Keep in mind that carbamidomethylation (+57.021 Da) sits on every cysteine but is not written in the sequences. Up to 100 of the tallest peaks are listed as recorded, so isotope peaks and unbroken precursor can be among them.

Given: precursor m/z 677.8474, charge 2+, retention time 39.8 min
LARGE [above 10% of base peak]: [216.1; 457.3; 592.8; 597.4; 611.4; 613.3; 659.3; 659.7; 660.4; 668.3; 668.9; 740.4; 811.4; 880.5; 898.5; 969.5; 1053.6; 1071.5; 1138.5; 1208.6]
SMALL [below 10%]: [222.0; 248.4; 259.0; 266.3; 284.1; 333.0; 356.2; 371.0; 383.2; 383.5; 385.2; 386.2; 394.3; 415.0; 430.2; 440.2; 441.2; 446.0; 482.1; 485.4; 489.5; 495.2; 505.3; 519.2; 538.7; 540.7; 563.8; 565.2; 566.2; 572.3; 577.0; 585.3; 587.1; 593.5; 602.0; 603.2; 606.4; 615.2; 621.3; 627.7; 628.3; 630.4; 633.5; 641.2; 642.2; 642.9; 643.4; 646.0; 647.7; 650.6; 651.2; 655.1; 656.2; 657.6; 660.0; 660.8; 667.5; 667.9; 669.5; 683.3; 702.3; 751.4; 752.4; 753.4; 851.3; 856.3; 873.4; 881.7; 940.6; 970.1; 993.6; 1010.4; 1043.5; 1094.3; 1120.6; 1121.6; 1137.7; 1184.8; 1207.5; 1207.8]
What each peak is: y2 (284.1), y3 (383.2), b4 (386.2), b5-NH3 (440.2), b5 (457.3), y11 2+ (592.8), b7-H2O (597.4), y5 (611.4), b7 (615.2), prec-H2O 2+ (668.9), y6 (740.4), y7 (811.4), b9-NH3 (856.3), b9 (873.4), y8-H2O (880.5), y8 (898.5), y9 (969.5), a11 (1043.5), b11 (1071.5), b12 (1208.6)
Peptide call: GISQASAEEVVHK
Estimated confidence: 99%
Close rivals: none found
Chemical formula: C57H95N17O21
Calculated mass: 1353.6888 Da
Share of listed intensity explained: 40%
Bonds covered: 10 of 12
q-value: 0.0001
Protein match: EF-hand domain-containing protein (AB1Y20_012598, A0AB34ILX2)
Residues whose order the peaks leave open: G1-I2, S3-Q4

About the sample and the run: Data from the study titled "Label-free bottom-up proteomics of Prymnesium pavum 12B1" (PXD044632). Species of origin: Prymnesium parvum. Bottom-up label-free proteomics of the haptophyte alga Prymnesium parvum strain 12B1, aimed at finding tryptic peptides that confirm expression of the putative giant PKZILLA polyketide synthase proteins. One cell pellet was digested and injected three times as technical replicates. Experimental condition: strain: 12B1; material: lyophilized cell pellet; extract: tryptic peptides (urea/SDS lysate). The protease here was trypsin. Acquisition details: instrument Orbitrap Fusion, fragmentation CID. Fragment masses are of low resolution, good to about 0.5 m/z.